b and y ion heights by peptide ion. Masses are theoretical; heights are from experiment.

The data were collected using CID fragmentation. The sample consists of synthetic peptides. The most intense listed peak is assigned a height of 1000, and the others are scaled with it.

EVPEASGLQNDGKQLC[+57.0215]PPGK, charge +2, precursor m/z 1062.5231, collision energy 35
m/z = 398.240, h = 260, id = y4;
m/z = 558.270, h = 80, id = y5;
m/z = 663.320, h = 10, id = b13++;
m/z = 671.354, h = 40, id = y6;
m/z = 756.385, h = 30, id = y14++;
m/z = 783.388, h = 90, id = b8;
m/z = 799.413, h = 90, id = y7;
m/z = 835.420, h = 110, id = y16++;
m/z = 911.447, h = 20, id = b9;
m/z = 912.433, h = 90, id = b17++;
m/z = 927.508, h = 30, id = y8;
m/z = 948.468, h = 1000, id = y18++;
m/z = 984.530, h = 190, id = y9;
m/z = 989.470, h = 10, id = b19++;
m/z = 998.002, h = 30, id = y19++;
m/z = 1025.490, h = 80, id = b10;
m/z = 1099.556, h = 30, id = y10;
m/z = 1140.517, h = 50, id = b11;
m/z = 1213.599, h = 50, id = y11;
m/z = 1325.633, h = 30, id = b13;
m/z = 1341.658, h = 50, id = y12;
m/z = 1453.692, h = 10, id = b14;
m/z = 1454.742, h = 30, id = y13;
m/z = 1511.763, h = 50, id = y14;
m/z = 1566.776, h = 50, id = b15;
m/z = 1598.796, h = 50, id = y15;
m/z = 1726.807, h = 200, id = b16

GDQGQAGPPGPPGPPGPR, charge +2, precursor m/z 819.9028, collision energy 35
m/z = 272.172, h = 10, id = y2;
m/z = 301.114, h = 30, id = b3;
m/z = 358.136, h = 30, id = b4;
m/z = 426.246, h = 30, id = y4;
m/z = 464.754, h = 40, id = y10++;
m/z = 486.194, h = 60, id = b5;
m/z = 513.280, h = 200, id = y11++;
m/z = 523.299, h = 170, id = y5;
m/z = 541.791, h = 40, id = y12++;
m/z = 557.231, h = 100, id = b6;
m/z = 577.309, h = 30, id = y13++;
m/z = 580.320, h = 50, id = y6;
m/z = 614.253, h = 90, id = b7;
m/z = 641.339, h = 30, id = y14++;
m/z = 669.849, h = 210, id = y15++;
m/z = 677.373, h = 90, id = y7;
m/z = 711.306, h = 20, id = b8;
m/z = 733.879, h = 290, id = y16++;
m/z = 774.426, h = 350, id = y8;
m/z = 791.392, h = 20, id = y17++;
m/z = 808.358, h = 20, id = b9;
m/z = 831.447, h = 110, id = y9;
m/z = 865.380, h = 100, id = b10;
m/z = 928.500, h = 210, id = y10;
m/z = 962.433, h = 20, id = b11;
m/z = 1025.553, h = 1000, id = y11;
m/z = 1082.574, h = 830, id = y12;
m/z = 1116.507, h = 70, id = b13;
m/z = 1153.611, h = 450, id = y13;
m/z = 1213.560, h = 10, id = b14;
m/z = 1281.670, h = 30, id = y14;
m/z = 1338.691, h = 70, id = y15;
m/z = 1367.634, h = 20, id = b16

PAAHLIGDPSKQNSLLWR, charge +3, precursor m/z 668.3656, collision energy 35
m/z = 240.134, h = 10, id = b3;
m/z = 294.187, h = 10, id = y4++;
m/z = 337.703, h = 10, id = y5++;
m/z = 361.198, h = 50, id = y2;
m/z = 377.193, h = 50, id = b4;
m/z = 388.208, h = 10, id = b8++;
m/z = 436.735, h = 10, id = b9++;
m/z = 458.754, h = 20, id = y7++;
m/z = 474.282, h = 50, id = y3;
m/z = 480.251, h = 20, id = b10++;
m/z = 490.277, h = 130, id = b5;
m/z = 522.801, h = 100, id = y8++;
m/z = 544.298, h = 40, id = b11++;
m/z = 566.317, h = 40, id = y9++;
m/z = 587.366, h = 50, id = y4;
m/z = 603.361, h = 140, id = b6;
m/z = 608.328, h = 80, id = b12++;
m/z = 614.844, h = 1000, id = y10++;
m/z = 660.383, h = 70, id = b7;
m/z = 674.398, h = 50, id = y5;
m/z = 700.868, h = 140, id = y12++;
m/z = 708.865, h = 20, id = b14++;
m/z = 757.410, h = 300, id = y13++;
m/z = 765.407, h = 30, id = b15++;
m/z = 775.410, h = 670, id = b8;
m/z = 788.441, h = 110, id = y6;
m/z = 813.952, h = 160, id = y14++;
m/z = 821.949, h = 30, id = b16++;
m/z = 872.462, h = 30, id = b9;
m/z = 882.481, h = 140, id = y15++;
m/z = 914.989, h = 20, id = b17++;
m/z = 916.500, h = 160, id = y7;
m/z = 918.000, h = 130, id = y16++;
m/z = 953.518, h = 60, id = y17++;
m/z = 959.495, h = 40, id = b10;
m/z = 1044.595, h = 10, id = y8;
m/z = 1087.589, h = 30, id = b11;
m/z = 1228.680, h = 10, id = y10

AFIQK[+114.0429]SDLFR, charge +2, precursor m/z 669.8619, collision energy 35
m/z = 219.113, h = 140, id = b2;
m/z = 319.169, h = 10, id = y5++;
m/z = 322.187, h = 290, id = y2;
m/z = 332.197, h = 100, id = b3;
m/z = 351.700, h = 20, id = b5++;
m/z = 395.216, h = 20, id = b6++;
m/z = 435.271, h = 290, id = y3;
m/z = 440.238, h = 50, id = y6++;
m/z = 452.730, h = 30, id = b7++;
m/z = 460.255, h = 70, id = b4;
m/z = 504.267, h = 300, id = y7++;
m/z = 509.272, h = 40, id = b8++;
m/z = 550.298, h = 260, id = y4;
m/z = 560.809, h = 940, id = y8++;
m/z = 582.806, h = 130, id = b9++;
m/z = 634.343, h = 190, id = y9++;
m/z = 637.330, h = 1000, id = y5;
m/z = 702.393, h = 340, id = b5;
m/z = 789.425, h = 120, id = b6;
m/z = 879.468, h = 550, id = y6;
m/z = 904.452, h = 130, id = b7;
m/z = 1007.527, h = 310, id = y7;
m/z = 1017.536, h = 180, id = b8;
m/z = 1120.611, h = 140, id = y8;
m/z = 1164.605, h = 150, id = b9

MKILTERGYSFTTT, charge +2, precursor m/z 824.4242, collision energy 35
m/z = 260.143, h = 40, id = b2;
m/z = 322.161, h = 40, id = y3;
m/z = 373.227, h = 70, id = b3;
m/z = 469.229, h = 20, id = y4;
m/z = 486.311, h = 80, id = b4;
m/z = 531.249, h = 20, id = y9++;
m/z = 556.261, h = 30, id = y5;
m/z = 581.772, h = 30, id = y10++;
m/z = 587.359, h = 50, id = b5;
m/z = 590.313, h = 50, id = b10++;
m/z = 638.314, h = 80, id = y11++;
m/z = 663.847, h = 280, id = b11++;
m/z = 694.856, h = 50, id = y12++;
m/z = 714.371, h = 580, id = b12++;
m/z = 716.401, h = 80, id = b6;
m/z = 719.325, h = 60, id = y6;
m/z = 758.904, h = 60, id = y13++;
m/z = 764.895, h = 1000, id = b13++;
m/z = 776.346, h = 50, id = y7;
m/z = 872.502, h = 100, id = b7;
m/z = 929.524, h = 40, id = b8;
m/z = 932.447, h = 100, id = y8;
m/z = 1061.490, h = 80, id = y9;
m/z = 1092.587, h = 390, id = b9;
m/z = 1162.537, h = 240, id = y10;
m/z = 1179.619, h = 120, id = b10;
m/z = 1275.622, h = 200, id = y11;
m/z = 1326.688, h = 250, id = b11;
m/z = 1388.706, h = 250, id = y12;
m/z = 1427.735, h = 90, id = b12

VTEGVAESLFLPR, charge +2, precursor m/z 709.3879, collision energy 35
m/z = 272.172, h = 600, id = y2;
m/z = 330.166, h = 10, id = b3;
m/z = 385.256, h = 620, id = y3;
m/z = 387.187, h = 70, id = b4;
m/z = 486.256, h = 190, id = b5;
m/z = 532.324, h = 530, id = y4;
m/z = 557.293, h = 100, id = b6;
m/z = 609.330, h = 210, id = y11++;
m/z = 645.408, h = 200, id = y5;
m/z = 659.854, h = 50, id = y12++;
m/z = 686.336, h = 160, id = b7;
m/z = 732.440, h = 390, id = y6;
m/z = 773.368, h = 70, id = b8;
m/z = 861.483, h = 440, id = y7;
m/z = 886.452, h = 210, id = b9;
m/z = 932.520, h = 1000, id = y8;
m/z = 1031.588, h = 60, id = y9;
m/z = 1033.520, h = 400, id = b10;
m/z = 1088.610, h = 160, id = y10;
m/z = 1146.604, h = 560, id = b11;
m/z = 1217.652, h = 70, id = y11;
m/z = 1243.657, h = 20, id = b12

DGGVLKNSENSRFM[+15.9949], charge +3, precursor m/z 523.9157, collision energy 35
m/z = 166.053, h = 10, id = y1;
m/z = 173.056, h = 20, id = b2;
m/z = 230.077, h = 90, id = b3;
m/z = 313.122, h = 50, id = y2;
m/z = 329.146, h = 180, id = b4;
m/z = 335.652, h = 70, id = y5++;
m/z = 386.203, h = 20, id = b8++;
m/z = 400.174, h = 10, id = y6++;
m/z = 442.230, h = 120, id = b5;
m/z = 443.690, h = 10, id = y7++;
m/z = 450.725, h = 210, id = b9++;
m/z = 469.223, h = 30, id = y3;
m/z = 500.711, h = 10, id = y8++;
m/z = 507.746, h = 50, id = b10++;
m/z = 551.262, h = 20, id = b11++;
m/z = 556.255, h = 80, id = y4;
m/z = 564.759, h = 90, id = y9++;
m/z = 621.301, h = 1000, id = y10++;
m/z = 629.313, h = 120, id = b12++;
m/z = 670.298, h = 310, id = y5;
m/z = 684.367, h = 20, id = b7;
m/z = 699.346, h = 80, id = y12++;
m/z = 702.847, h = 30, id = b13++;
m/z = 771.400, h = 10, id = b8;
m/z = 900.442, h = 30, id = b9

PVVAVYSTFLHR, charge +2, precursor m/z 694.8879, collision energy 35
m/z = 197.128, h = 38, id = b2;
m/z = 296.197, h = 170, id = b3;
m/z = 312.178, h = 57, id = y2;
m/z = 367.234, h = 283, id = b4;
m/z = 425.262, h = 94, id = y3;
m/z = 462.240, h = 19, id = y7++;
m/z = 466.302, h = 226, id = b5;
m/z = 511.775, h = 38, id = y8++;
m/z = 547.293, h = 57, id = y9++;
m/z = 572.330, h = 132, id = y4;
m/z = 596.827, h = 472, id = y10++;
m/z = 629.366, h = 151, id = b6;
m/z = 646.362, h = 57, id = y11++;
m/z = 673.378, h = 132, id = y5;
m/z = 716.398, h = 38, id = b7;
m/z = 760.410, h = 415, id = y6;
m/z = 923.473, h = 1000, id = y7;
m/z = 1022.542, h = 321, id = y8;
m/z = 1077.598, h = 19, id = b10;
m/z = 1093.579, h = 302, id = y9;
m/z = 1192.647, h = 151, id = y10;
m/z = 1214.657, h = 76, id = b11